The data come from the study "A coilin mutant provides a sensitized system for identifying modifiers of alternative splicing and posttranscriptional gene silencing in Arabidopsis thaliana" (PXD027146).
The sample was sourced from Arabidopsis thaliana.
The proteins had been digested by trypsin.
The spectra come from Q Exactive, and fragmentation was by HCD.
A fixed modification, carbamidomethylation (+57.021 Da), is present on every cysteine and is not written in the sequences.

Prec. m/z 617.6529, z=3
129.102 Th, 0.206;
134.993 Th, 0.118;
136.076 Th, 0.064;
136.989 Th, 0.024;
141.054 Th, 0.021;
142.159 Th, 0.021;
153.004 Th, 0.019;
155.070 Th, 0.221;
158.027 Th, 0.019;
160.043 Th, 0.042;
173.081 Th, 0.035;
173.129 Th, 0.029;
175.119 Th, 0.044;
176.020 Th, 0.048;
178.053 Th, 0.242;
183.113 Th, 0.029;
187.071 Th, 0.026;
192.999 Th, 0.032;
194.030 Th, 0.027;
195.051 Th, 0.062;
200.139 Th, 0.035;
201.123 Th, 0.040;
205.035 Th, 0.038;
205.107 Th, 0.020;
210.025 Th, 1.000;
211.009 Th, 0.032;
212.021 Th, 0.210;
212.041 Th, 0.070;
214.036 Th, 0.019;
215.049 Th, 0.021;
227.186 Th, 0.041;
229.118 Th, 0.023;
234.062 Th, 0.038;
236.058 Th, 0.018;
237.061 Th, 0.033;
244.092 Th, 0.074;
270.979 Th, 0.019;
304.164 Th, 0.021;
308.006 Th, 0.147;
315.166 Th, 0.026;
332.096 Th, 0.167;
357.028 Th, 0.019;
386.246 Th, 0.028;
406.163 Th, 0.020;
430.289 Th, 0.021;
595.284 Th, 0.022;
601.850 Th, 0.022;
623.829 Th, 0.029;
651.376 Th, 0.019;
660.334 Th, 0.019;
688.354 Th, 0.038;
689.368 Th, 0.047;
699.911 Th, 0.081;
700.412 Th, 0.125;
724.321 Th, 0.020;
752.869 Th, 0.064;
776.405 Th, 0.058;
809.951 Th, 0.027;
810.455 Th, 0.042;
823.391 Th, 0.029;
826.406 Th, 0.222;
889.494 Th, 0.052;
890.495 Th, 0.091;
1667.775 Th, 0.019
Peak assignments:
m/z 175.119: y(1)
m/z 183.113: b(2)-NH3
m/z 200.139: b(2)
m/z 386.246: y(6) 2+
m/z 430.289: y(3)
m/z 623.829: y(10) 2+
m/z 688.354: y(11) 2+
m/z 752.869: y(12) 2+
m/z 826.406: y(13) 2+
Putative peptide: AKFEELCSDLLDRVR
Probability correct: 0.90
Formula: C79H131N23O26S | Theoretical neutral mass: 1849.9356 Da | Matched intensity: 11% | Cleavages seen: 7 of 14 | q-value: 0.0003 | Neutral mass: 1849.937 Da | Stretches of unproven order: A1-K2, L6-D9, L10-D12, R13-V14